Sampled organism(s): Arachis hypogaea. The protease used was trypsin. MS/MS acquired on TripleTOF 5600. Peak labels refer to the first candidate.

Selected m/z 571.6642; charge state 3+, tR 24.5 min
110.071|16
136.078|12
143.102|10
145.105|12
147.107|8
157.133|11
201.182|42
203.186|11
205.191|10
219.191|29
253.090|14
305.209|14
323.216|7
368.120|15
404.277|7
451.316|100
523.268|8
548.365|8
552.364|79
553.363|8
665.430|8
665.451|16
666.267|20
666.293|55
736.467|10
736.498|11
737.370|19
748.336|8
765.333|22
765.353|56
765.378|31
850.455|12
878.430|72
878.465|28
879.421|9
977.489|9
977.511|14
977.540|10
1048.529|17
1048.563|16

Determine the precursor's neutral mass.
M = (m/z − 1.00728) × 3 = 1711.971 Da.

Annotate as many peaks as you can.
y1 +K(+304.21) at 451.316 | y2 +T at 552.364 | y3 +L at 665.451 | y4 +A at 736.498 | b6 at 666.293 | b7 +V at 765.353 | b8 +I at 878.430 | b9 +V at 977.511 | b10 +A at 1048.529 | b7-NH3 at 748.336 | int DHD at 368.120 | Imm-H at 110.071 | y2+i at 553.363

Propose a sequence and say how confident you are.
ANLDHDVIVALTK(+304.21) (confidence 0.99)

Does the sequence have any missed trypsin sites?
Count: 0.

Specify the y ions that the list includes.
y1, y2, y3 and y4.